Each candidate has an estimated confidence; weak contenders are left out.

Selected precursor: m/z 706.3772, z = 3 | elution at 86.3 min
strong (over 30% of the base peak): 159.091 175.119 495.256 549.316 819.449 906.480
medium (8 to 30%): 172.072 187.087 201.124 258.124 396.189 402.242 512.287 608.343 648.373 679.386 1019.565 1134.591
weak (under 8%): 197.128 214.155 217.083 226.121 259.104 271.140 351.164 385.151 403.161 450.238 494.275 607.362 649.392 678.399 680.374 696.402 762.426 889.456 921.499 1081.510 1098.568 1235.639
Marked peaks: 175.119 y1, 402.242 y4, 549.316 y5, 762.426 y7, 819.449 y8, 906.480 y9, 1019.565 y10, 1134.591 y11, 1235.639 y12, 512.287 b5, 696.402 b7, 1098.568 b10, 889.456 y9-NH3, 396.189 b4-NH3, 494.275 b5-H2O, 495.256 b5-NH3, 607.362 b6-H2O, 608.343 b6-NH3, 678.399 b7-H2O, 214.155 a2, 172.072 internal GN, 201.124 internal IS, 217.083 internal TD, 258.124 internal AW, 259.104 internal SGN, 271.140 internal GNV, 385.151 internal WTD-H2O, 403.161 internal WTD, 159.091 imm. W
Likeliest peptide: QLGNVIAWTDISGNVFGAVR - very high
Mods: none
Formula: C95H149N27O28
Monoisotopic mass: 2116.1065 Da
Backbone bonds with an ion: 11 of 19
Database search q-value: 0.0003

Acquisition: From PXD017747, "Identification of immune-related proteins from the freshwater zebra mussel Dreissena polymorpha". The sample derives from Dreissena polymorpha. Digested with trypsin. Acquired on Q Exactive HF.